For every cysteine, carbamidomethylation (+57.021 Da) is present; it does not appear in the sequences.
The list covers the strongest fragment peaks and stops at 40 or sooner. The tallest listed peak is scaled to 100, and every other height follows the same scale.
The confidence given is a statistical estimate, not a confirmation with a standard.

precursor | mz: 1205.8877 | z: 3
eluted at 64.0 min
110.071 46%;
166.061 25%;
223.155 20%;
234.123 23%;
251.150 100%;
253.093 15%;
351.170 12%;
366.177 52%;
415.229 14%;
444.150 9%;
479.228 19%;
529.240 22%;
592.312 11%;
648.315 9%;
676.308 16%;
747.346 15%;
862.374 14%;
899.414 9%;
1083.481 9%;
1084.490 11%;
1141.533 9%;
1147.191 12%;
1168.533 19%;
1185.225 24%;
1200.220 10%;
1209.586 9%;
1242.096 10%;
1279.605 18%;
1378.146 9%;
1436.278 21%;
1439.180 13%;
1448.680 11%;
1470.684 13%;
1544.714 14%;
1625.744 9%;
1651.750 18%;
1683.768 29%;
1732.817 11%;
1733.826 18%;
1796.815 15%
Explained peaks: 351.170 = y3, 479.228 = y5, 592.312 = y6, 1083.481 = y10, 1279.605 = y12, 1796.815 = y17, 1084.490 = y20++, 1470.684 = y27++, 1625.744 = y29++, 251.150 = b2, 366.177 = b3, 529.240 = b4, 676.308 = b5, 747.346 = b6, 862.374 = b7, 1448.680 = b12, 415.229 = y5-CH4SO, 1732.817 = y17-CH4SO, 223.155 = a2, 648.315 = a5, 1200.220 = p-NH3+++, 253.093 = int. HD, 110.071 = imm H, 1733.826 = y17-CH4SO M+1
Suggested sequence: LHDYFADSWTVLFSHPGDFTPVCTTELGAM(+15.99)GK - 90%
PTMs: oxidation on M30
Formula: C164H235N39O50S2
Calculated monoisotopic mass: 3614.6486 Da
Backbone bonds with an ion: 13 of 31
Precursor neutral mass: 3614.641 Da
Order not shown by the fragments: L1-H2, S8-L12, F13-H15, P16-T20, P21-V22, C23-E26, G28-A29, M30-K32

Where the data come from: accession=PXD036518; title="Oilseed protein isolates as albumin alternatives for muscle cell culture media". The sample: organism: Brassica napus; material: rapeseed protein isolate; extract: alkaline extraction, acid precipitation, soluble at pH 7.2, ultrafiltration 3 kDa. Cleavage enzyme: trypsin. Instrument: Orbitrap Exploris 480; fragmentation: HCD.